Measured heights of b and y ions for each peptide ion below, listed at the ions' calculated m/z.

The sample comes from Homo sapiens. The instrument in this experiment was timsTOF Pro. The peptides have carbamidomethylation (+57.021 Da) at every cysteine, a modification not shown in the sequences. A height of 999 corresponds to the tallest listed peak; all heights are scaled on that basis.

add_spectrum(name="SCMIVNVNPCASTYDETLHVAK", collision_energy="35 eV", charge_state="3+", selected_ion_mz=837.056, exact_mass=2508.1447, masses=np.array([1591.742, 1494.689, 1334.659, 1263.622, 1182.027, 1176.589, 1131.548, 1075.542, 1066.028, 1015.470, 1009.486, 959.952, 918.417, 912.479, 902.930, 853.396, 804.374, 797.452, 796.375, 705.306, 668.409, 667.833, 632.314, 591.263, 538.275, 492.194, 454.277, 379.110, 248.070]), heights=np.array([211, 310, 428, 223, 652, 360, 571, 341, 472, 267, 397, 850, 304, 316, 534, 478, 310, 360, 956, 360, 254, 472, 645, 341, 348, 999, 143, 614, 440]), ion=["y14", "y13", "y12", "y11", "b21^2", "y10", "y20^2", "y9", "y19^2", "b9", "y18^2", "y17^2", "b8", "y8", "y16^2", "y15^2", "b7", "y7", "y14^2", "b6", "y6", "y12^2", "y11^2", "b5", "y9^2", "b4", "y4", "b3", "b2"])

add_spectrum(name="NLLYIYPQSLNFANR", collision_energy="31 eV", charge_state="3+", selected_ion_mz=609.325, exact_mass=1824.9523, masses=np.array([1209.601, 1046.538, 949.485, 821.426, 734.394, 621.310, 617.366, 605.304, 523.773, 507.267, 504.282, 360.199, 341.218, 289.162, 228.134]), heights=np.array([356, 68, 681, 325, 515, 477, 507, 674, 999, 68, 719, 386, 719, 515, 590]), ion=["y10", "y9", "y8", "y7", "y6", "y5", "b5", "y10^2", "y9^2", "y4", "b4", "y3", "b3", "y2", "b2"])

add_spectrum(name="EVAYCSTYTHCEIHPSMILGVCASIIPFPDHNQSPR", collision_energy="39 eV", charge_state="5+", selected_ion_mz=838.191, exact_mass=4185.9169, masses=np.array([1507.765, 1384.103, 1307.649, 1225.053, 1194.565, 1175.519, 1170.085, 1147.008, 1126.569, 1097.512, 1090.466, 1033.924, 1004.507, 974.392, 968.404, 950.444, 947.965, 876.361, 869.920, 853.391, 789.905, 754.386, 751.290, 738.364, 710.870, 710.281, 654.328, 601.305, 597.786, 549.260, 487.262, 475.726, 463.219, 427.199, 369.686, 359.204, 300.155, 272.172, 229.118]), heights=np.array([43, 67, 144, 55, 239, 108, 109, 108, 111, 157, 135, 60, 109, 143, 171, 212, 179, 105, 185, 67, 136, 260, 89, 132, 151, 160, 244, 166, 826, 417, 75, 999, 125, 86, 106, 119, 144, 130, 100]), ion=["y13", "b24^2", "y11", "b21^2", "y10", "b20^2", "y21^2", "b19^2", "y20^2", "y9", "b18^2", "b17^2", "y18^2", "b8", "b16^2", "y8", "y17^2", "b14^2", "y15^2", "y7", "y14^2", "y13^2", "b12^2", "y6", "y12^2", "b6", "y11^2", "y5", "y10^2", "y9^2", "y4", "y8^2", "b4", "y7^2", "y6^2", "y3", "b3", "y2", "b2"])

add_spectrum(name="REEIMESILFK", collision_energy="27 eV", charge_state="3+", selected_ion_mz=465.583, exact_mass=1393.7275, masses=np.array([988.477, 875.393, 867.464, 788.361, 736.424, 659.318, 607.381, 528.278, 520.349, 438.200, 415.194, 407.265, 330.163, 294.181, 286.151]), heights=np.array([143, 151, 301, 218, 460, 36, 701, 999, 392, 36, 967, 357, 238, 357, 218]), ion=["b8", "b7", "y7", "b6", "y6", "b5", "y5", "b4", "y4", "b7^2", "b3", "y3", "b5^2", "y2", "b2"])

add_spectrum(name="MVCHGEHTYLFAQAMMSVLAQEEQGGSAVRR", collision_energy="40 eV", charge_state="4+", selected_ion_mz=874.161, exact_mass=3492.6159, masses=np.array([1115.440, 1060.023, 1024.504, 960.475, 952.376, 924.956, 859.436, 851.329, 830.459, 823.366, 793.916, 787.848, 750.400, 723.818, 714.270, 700.866, 688.300, 644.324, 614.766, 558.224, 476.692, 426.168]), heights=np.array([416, 554, 759, 379, 153, 539, 146, 503, 438, 722, 518, 620, 678, 685, 802, 598, 795, 613, 890, 970, 591, 999]), ion=["b9", "y20^2", "y19^2", "y18^2", "b8", "y17^2", "y16^2", "b7", "y8", "b14^2", "y15^2", "b13^2", "y14^2", "b12^2", "b6", "y13^2", "b11^2", "y12^2", "b10^2", "b9^2", "b8^2", "b7^2"])

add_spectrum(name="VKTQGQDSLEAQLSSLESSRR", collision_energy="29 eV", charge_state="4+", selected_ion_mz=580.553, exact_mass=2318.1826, masses=np.array([1157.580, 921.475, 844.416, 843.439, 839.424, 834.443, 781.910, 757.384, 738.394, 681.852, 634.327, 617.331, 581.812, 517.783, 514.298, 505.284, 479.254, 461.241, 457.277, 374.209]), heights=np.array([205, 339, 361, 178, 343, 94, 459, 236, 468, 486, 232, 406, 611, 999, 406, 419, 357, 624, 223, 441]), ion=["b11", "y8", "b8", "b16^2", "y15^2", "y7", "y14^2", "b7", "y13^2", "y12^2", "y5", "y11^2", "y10^2", "y9^2", "b5", "y4", "b9^2", "y8^2", "b4", "y6^2"])

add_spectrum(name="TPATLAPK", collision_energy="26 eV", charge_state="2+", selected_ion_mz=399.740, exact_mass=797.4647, masses=np.array([697.424, 600.372, 529.334, 428.287, 371.193, 270.145, 199.108]), heights=np.array([642, 999, 543, 890, 305, 248, 435]), ion=["y7", "y6", "y5", "y4", "b4", "b3", "b2"])

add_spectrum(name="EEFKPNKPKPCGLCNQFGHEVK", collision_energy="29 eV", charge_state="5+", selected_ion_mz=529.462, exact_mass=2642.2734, masses=np.array([958.474, 844.431, 773.350, 724.824, 716.373, 598.327, 569.304, 559.756, 512.283, 406.161]), heights=np.array([204, 611, 160, 635, 999, 759, 524, 493, 586, 604]), ion=["y8", "y7", "y13^2", "y12^2", "y6", "b10^2", "y5", "y9^2", "y4", "b3"])

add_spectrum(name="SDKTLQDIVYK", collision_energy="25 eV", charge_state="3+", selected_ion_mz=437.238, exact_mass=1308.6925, masses=np.array([979.546, 878.498, 788.378, 637.356, 582.301, 545.293, 522.329, 432.209, 409.245, 331.161, 310.176]), heights=np.array([324, 79, 482, 245, 359, 464, 648, 999, 648, 491, 745]), ion=["y8", "y7", "b7", "y5", "b10^2", "b5", "y4", "b4", "y3", "b3", "y2"])

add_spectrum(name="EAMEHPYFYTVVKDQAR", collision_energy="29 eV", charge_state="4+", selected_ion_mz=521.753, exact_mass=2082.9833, masses=np.array([1079.584, 916.521, 855.895, 815.473, 812.418, 743.888, 716.405, 617.337, 613.830, 540.296, 489.242, 458.764, 374.215, 358.706]), heights=np.array([293, 686, 619, 599, 333, 653, 846, 653, 406, 579, 813, 593, 446, 999]), ion=["y9", "y8", "b14^2", "y7", "y13^2", "y12^2", "y6", "y5", "y10^2", "y9^2", "y4", "y8^2", "y3", "y6^2"])

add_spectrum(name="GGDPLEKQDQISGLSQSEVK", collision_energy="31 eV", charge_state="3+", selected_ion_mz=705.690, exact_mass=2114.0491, masses=np.array([1175.627, 1068.496, 943.497, 940.437, 934.484, 847.452, 838.429, 827.408, 825.410, 790.430, 773.907, 697.352, 677.346, 663.320, 634.810, 591.293, 569.257, 524.288, 470.722, 467.746, 462.256, 395.719, 327.130, 230.077]), heights=np.array([416, 613, 160, 387, 394, 649, 343, 561, 445, 627, 999, 379, 190, 940, 204, 678, 357, 160, 635, 168, 539, 904, 379, 635]), ion=["y11", "b10", "y17^2", "b9", "y9", "y8", "y15^2", "b16^2", "b8", "y7", "y14^2", "b7", "y6", "b13^2", "b12^2", "b11^2", "b6", "y10^2", "b9^2", "y9^2", "y4", "y7^2", "b4", "b3"])